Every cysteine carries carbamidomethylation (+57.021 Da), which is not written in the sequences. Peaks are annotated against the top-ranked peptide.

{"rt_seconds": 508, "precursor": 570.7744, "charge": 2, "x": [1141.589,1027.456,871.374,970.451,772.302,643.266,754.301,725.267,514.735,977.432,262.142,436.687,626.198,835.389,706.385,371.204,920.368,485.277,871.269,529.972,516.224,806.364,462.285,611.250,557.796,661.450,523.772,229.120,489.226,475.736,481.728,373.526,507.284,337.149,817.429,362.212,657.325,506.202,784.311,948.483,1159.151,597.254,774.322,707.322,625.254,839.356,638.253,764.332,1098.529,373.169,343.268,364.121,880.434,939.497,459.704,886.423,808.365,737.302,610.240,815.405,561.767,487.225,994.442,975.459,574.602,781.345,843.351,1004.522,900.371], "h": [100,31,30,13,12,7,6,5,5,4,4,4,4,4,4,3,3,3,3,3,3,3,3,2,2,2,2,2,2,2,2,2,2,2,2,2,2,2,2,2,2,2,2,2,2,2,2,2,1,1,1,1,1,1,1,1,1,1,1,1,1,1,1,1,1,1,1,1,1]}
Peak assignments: 262.142: y2 +DK | 506.202: y4 +DE | 643.266: y5 +H | 772.302: y6 +E | 871.374: y7 +V | 970.451: y8 +V | 1027.456: y9 +G | 994.442: b9 | 373.169: y3-H2O | 625.254: y5-H2O | 754.301: y6-H2O | 561.767: parent-H2O++
Putative IDs:
* IGVVEHDEDK | 99%
PTMs: none | Molecular formula: C48H77N13O19 | Share of listed intensity explained: 34% | Bond coverage: 8 of 9 | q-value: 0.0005 | Organism: Periconia digitata | Residues the ladder does not order: D7-E8

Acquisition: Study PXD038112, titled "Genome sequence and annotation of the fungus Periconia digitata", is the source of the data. Origin (species): Periconia digitata. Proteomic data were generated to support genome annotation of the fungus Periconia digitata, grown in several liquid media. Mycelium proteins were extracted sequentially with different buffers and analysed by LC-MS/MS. Protease: trypsin. Spectra from timsTOF Pro.